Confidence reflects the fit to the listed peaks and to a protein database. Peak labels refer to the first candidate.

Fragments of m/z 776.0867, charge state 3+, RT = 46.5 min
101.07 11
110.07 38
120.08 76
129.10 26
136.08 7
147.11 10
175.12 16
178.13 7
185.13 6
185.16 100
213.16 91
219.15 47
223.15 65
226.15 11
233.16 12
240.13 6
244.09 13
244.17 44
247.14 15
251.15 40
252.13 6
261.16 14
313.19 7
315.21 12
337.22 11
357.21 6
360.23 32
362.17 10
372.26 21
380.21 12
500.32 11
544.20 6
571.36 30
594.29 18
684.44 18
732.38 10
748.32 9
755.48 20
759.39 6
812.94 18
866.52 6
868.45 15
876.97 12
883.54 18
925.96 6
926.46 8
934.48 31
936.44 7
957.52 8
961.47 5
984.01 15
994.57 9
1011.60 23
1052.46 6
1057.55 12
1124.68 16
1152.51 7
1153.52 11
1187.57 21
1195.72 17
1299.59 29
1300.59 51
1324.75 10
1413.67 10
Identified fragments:
y1 +K 147.11
y2 +P 244.17
y3 +K 372.26
y4 +Q 500.32
y5 +A 571.36
y6 +L 684.44
y7 +A 755.48
y8 +Q 883.54
y9 +Q 1011.60
y10 +L 1124.68
y11 +A 1195.72
y12 +E 1324.75
y15++ +GNE 812.94
y16++ +Q 876.97
y17++ +D 934.48
y18++ +V 984.01
y19++ +F 1057.55
b2 +VL 213.16
b3 +F 360.23
y1-H2O 129.10
y2-H2O 226.15
y8-NH3 866.52
y9-NH3 994.57
y16-NH3++ 868.45
y17-NH3++ 925.96
a2 185.16
int. AL 185.13
int. FV-CO 219.15
int. LF-CO 233.16
int. DQ 244.09
int. FV 247.14
int. LF 261.16
int. ALQ 313.19
int. FVD 362.17
Q immonium 101.07
F immonium 120.08
y17-NH3++ isotope 926.46
Matches:
1. VLFVDQGNEEALQQALAQKPK, near certain, 99%
Theoretical neutral mass: 2325.2329 Da | Precursor error: +2.3 ppm | Matched intensity: 66% | Backbone bonds with an ion: 17 of 20 | Observed mass: 2325.238 Da

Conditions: The sample was digested using trypsin. The peptides were measured on Q Exactive HF.